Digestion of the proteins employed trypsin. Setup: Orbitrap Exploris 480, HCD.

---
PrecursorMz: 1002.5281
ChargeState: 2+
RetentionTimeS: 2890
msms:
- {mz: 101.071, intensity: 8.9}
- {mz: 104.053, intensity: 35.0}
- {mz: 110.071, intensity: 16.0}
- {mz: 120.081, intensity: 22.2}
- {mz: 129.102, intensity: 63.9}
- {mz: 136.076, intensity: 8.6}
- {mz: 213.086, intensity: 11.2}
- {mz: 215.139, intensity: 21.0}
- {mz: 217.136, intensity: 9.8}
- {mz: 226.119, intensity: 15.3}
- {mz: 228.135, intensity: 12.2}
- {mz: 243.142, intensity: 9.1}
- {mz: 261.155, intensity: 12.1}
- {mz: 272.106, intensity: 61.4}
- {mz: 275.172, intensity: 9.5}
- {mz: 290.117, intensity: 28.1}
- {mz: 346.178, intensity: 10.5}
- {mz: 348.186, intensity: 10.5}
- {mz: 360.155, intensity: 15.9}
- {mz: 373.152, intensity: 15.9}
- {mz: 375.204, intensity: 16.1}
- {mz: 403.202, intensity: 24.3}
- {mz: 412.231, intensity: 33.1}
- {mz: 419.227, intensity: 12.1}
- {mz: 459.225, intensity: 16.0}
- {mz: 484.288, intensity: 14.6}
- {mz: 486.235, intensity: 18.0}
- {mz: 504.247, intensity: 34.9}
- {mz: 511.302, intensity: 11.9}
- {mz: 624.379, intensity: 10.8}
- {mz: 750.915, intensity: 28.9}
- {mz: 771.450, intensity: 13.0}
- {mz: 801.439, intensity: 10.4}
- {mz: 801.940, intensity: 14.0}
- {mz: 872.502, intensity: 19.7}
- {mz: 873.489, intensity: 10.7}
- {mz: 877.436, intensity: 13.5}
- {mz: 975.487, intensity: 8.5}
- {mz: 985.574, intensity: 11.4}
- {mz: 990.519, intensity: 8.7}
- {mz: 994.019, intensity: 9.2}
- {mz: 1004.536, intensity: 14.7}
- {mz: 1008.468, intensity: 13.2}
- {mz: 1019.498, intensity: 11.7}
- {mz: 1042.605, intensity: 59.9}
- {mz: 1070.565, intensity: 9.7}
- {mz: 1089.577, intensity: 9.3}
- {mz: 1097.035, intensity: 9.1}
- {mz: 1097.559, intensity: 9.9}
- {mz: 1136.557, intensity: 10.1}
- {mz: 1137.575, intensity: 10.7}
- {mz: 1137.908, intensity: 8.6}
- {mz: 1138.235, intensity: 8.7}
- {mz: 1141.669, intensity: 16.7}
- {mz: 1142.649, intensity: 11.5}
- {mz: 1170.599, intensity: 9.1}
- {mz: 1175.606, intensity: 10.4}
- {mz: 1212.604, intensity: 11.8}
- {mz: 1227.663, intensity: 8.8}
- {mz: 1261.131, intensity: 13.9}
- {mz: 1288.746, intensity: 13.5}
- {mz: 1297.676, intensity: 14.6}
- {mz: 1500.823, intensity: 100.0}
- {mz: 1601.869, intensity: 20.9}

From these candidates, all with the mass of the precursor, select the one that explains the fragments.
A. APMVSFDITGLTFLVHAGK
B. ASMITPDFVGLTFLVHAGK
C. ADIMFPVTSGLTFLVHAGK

ASMITPDFVGLTFLVHAGK, option B. The counts of b and y ions that match are 10 for A, 18 for B and 9 for C.

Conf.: 90%
Fragment assignments: 104.05 [imm. M]; 110.07 [imm. H]; 120.08 [imm. F]; 129.10 [y1-H2O]; 213.09 [int(PD)]; 215.14 [int(IT)]; 272.11 [b3-H2O]; 275.17 [y3]; 290.12 [b3]; 346.18 [int(MIT)]; 360.16 [int(PDF)]; 375.20 [a4]; 403.20 [b4]; 412.23 [y4]; 419.23 [int(GLTF)]; 459.23 [int(PDFV)]; 484.29 [y9-H2O++]; 486.24 [b5-H2O]; 504.25 [b5]; 511.30 [y5]; 624.38 [y6]; 750.92 [y14++]; 771.45 [y7]; 801.44 [y15++]; 801.94 [y15++ M+1]; 872.50 [y8]; 985.57 [y9]; 994.02 [precursor-NH3++]; 1019.50 [b10]; 1042.61 [y10]; 1141.67 [y11]; 1288.75 [y12]; 1500.82 [y14]; 1601.87 [y15]